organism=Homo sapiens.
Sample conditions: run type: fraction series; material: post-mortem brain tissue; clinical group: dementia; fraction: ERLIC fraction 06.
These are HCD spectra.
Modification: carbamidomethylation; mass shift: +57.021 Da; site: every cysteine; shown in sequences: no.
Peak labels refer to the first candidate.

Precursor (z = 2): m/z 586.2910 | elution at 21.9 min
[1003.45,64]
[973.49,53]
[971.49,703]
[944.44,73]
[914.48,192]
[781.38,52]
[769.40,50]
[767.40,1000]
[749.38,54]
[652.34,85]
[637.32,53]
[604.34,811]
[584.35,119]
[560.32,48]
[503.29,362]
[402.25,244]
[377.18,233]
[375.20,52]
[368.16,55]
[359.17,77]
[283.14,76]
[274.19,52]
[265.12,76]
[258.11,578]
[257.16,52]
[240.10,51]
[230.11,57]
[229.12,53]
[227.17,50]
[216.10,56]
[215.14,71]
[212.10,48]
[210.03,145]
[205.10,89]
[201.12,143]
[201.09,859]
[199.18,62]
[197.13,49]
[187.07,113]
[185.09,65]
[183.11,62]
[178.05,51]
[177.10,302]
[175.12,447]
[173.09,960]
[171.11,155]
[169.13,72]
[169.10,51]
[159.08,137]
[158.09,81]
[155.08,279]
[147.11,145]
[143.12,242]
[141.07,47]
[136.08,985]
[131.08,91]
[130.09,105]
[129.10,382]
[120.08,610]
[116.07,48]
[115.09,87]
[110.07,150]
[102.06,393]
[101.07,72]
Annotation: 175.12 -> y(1), 274.19 -> y(2), 402.25 -> y(4), 503.29 -> y(5), 604.34 -> y(6), 767.40 -> y(7), 914.48 -> y(8), 971.49 -> y(9), 201.09 -> b(2), 258.11 -> b(3), 158.09 -> y(1)-NH3, 257.16 -> y(2)-NH3, 375.20 -> y(7)-H2O++, 240.10 -> b(3)-H2O, 173.09 -> a(2), 230.11 -> a(3), 131.08 -> int(TG-CO), 141.07 -> int(TG-H2O), 143.12 -> int(AV-CO), 159.08 -> int(TG), 171.11 -> int(AV), 177.10 -> int(GF-CO), 187.07 -> int(EG), 205.10 -> int(GF), 265.12 -> int(YT), 368.16 -> int(GFY), 102.06 -> imm(E), 120.08 -> imm(F), 136.08 -> imm(Y)
Peptide candidates:
- AEGFYTTGAVR 99%
Precursor error: +0.4 ppm | Bonds covered: 8 of 10 | Protein: Myelin proteolipid protein (PLP1, P60201) | Protein positions: 88-98 | Taxon: Homo sapiens | Neutral mass: 1170.567 Da | Stretches of unproven order: A1-E2, G8-A9